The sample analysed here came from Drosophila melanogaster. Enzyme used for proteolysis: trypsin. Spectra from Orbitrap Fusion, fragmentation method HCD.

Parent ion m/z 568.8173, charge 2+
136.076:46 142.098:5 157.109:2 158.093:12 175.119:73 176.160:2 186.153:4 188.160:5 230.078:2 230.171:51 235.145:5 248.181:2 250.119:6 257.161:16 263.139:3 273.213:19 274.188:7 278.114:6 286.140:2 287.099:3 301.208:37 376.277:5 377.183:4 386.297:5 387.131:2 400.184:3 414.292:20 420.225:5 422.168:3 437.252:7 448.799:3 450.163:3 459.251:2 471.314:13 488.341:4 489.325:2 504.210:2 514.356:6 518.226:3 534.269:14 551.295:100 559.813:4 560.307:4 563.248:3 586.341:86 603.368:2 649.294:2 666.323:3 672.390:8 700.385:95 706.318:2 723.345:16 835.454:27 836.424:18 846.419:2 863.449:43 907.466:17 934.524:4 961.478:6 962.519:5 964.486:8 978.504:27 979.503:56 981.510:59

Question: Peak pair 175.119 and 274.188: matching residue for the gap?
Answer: The peaks are 99.069 apart, matching valine (V) with residue mass 99.068.

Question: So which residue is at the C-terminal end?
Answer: Arginine, written R.

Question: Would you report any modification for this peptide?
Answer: Yes. Mods: a TMT 6/10/11-plex tag on the N-terminus.

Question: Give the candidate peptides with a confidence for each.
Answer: (tmt)-ALGDNYVR
Reliability: secure, 99%
Next best: none

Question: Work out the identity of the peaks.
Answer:
| m/z | ion |
|---|---|
| 175.119 | y1 |
| 274.188 | y2 |
| 437.252 | y3 |
| 551.295 | y4 |
| 666.323 | y5 |
| 723.345 | y6 |
| 836.424 | y7 |
| 301.208 | b1 |
| 414.292 | b2 |
| 471.314 | b3 |
| 586.341 | b4 |
| 700.385 | b5 |
| 863.449 | b6 |
| 962.519 | b7 |
| 157.109 | y1-H2O |
| 158.093 | y1-NH3 |
| 257.161 | y2-NH3 |
| 420.225 | y3-NH3 |
| 534.269 | y4-NH3 |
| 649.294 | y5-NH3 |
| 706.318 | y6-NH3 |
| 846.419 | b6-NH3 |
| 273.213 | a1 |
| 386.297 | a2 |
| 672.390 | a5 |
| 835.454 | a6 |
| 934.524 | a7 |
| 559.813 | prec-H2O 2+ |
| 560.307 | prec-NH3 2+ |
| 230.078 | internal DN |
| 235.145 | internal YV-CO |
| 250.119 | internal NY-CO |
| 263.139 | internal YV |
| 278.114 | internal NY |
| 286.140 | internal LGD |
| 287.099 | internal GDN |
| 377.183 | internal NYV |
| 400.184 | internal LGDN |
| 450.163 | internal GDNY |
| 136.076 | imm Y |
| 230.171 | tag ion |